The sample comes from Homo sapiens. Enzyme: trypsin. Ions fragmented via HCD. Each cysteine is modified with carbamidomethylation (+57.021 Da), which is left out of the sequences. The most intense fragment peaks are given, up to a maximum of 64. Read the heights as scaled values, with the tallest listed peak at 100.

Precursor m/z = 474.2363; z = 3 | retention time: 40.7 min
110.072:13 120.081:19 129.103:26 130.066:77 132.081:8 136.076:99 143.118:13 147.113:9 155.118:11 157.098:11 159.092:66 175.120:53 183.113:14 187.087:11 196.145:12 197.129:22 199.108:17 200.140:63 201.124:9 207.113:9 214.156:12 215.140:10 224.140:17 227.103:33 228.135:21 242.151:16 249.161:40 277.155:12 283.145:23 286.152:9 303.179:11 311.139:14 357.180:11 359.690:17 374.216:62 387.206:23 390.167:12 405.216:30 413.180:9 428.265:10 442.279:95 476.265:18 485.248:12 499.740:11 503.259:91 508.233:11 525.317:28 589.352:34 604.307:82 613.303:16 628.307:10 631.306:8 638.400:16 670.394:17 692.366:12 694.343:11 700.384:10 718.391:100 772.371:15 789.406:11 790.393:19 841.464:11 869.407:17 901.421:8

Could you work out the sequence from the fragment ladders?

Precursor at m/z 474.2363 and 3+, hence neutral mass 1419.687 Da.

From a start of water plus a proton (19.018), the y ions read from the C-terminal end:
y1 175.120: +156.102 = R
y2 303.179: +128.059 = Q
y3 374.216: +71.037 = A
y4 503.259: +129.043 = E
y5 604.307: +101.048 = T
y6 790.393: +186.086 = W
Spacing between the final y ion and MH+: 630.30 = a gap of unknown composition

b series, reading in from the N-terminus, initial value a proton (1.007):
b2 242.151: +241.144 = maybe L/I + Q; order not shown
b3 405.216: +163.065 = Y
b5 631.306: +226.090 = maybe E + P; order not shown

Putting the steps together: [241.144 Da]Y[226.090 Da]WTEAQR. This is not a full sequence.

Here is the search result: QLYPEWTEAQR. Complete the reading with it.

241.144 Da is QL, whose residues add up to 241.143.
226.090 Da is PE, whose residues add up to 226.095.
Calculated mass 1419.678 Da; observed 1419.687 Da.

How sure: very strong
Assignments:
mz,ion
136.08,imm. Y
159.09,imm. W
175.12,y(1)
199.11,internal-PE-28
214.16,a(2)
224.14,b(2)-18
227.10,internal-PE
242.15,b(2)
249.16,internal-LY-28
277.16,internal-LY
286.15,y(2)-17
303.18,y(2)
374.22,y(3)
387.21,b(3)-18
390.17,internal-YPE
405.22,b(3)
485.25,y(4)-18
499.74,y(8)-18(2+)
503.26,y(4)
604.31,y(5)
613.30,b(5)-18
631.31,b(5)
772.37,y(6)-18
790.39,y(6)
901.42,b(7)-17